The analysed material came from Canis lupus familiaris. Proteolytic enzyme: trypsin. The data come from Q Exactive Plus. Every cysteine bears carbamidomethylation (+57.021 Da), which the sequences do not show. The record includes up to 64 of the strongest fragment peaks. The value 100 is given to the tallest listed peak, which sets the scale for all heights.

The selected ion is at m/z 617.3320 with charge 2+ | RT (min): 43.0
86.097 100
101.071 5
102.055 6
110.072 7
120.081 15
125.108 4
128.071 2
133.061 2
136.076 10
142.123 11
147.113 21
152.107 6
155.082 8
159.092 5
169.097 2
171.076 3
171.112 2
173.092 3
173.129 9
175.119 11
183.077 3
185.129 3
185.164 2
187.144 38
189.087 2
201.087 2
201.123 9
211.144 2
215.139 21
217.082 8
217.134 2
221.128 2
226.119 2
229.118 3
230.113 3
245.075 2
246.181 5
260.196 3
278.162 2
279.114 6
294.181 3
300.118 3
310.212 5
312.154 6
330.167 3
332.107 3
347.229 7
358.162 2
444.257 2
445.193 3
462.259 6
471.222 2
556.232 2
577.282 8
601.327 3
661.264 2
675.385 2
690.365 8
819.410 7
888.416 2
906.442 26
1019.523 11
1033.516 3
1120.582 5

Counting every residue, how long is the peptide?
It has 11 residues.

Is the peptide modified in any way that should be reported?
Negative.

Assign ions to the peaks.
147.113 y1, 246.181 y2, 347.229 y3, 462.259 y4, 577.282 y5, 690.365 y6, 819.410 y7, 906.442 y8, 1019.523 y9, 1120.582 y10, 215.139 b2, 310.212 b3-H2O, 187.144 a2, 173.129 int LS-CO, 189.087 int SE-CO, 201.123 int LS, 217.082 int SE, 229.118 int LD, 312.154 int LSE-H2O, 330.167 int LSE, 332.107 int DDT, 358.162 int ELD, 445.193 int SELD, 86.097 imm(L/I), 102.055 imm(E)

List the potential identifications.
1) LTLSELDDTVK: 99%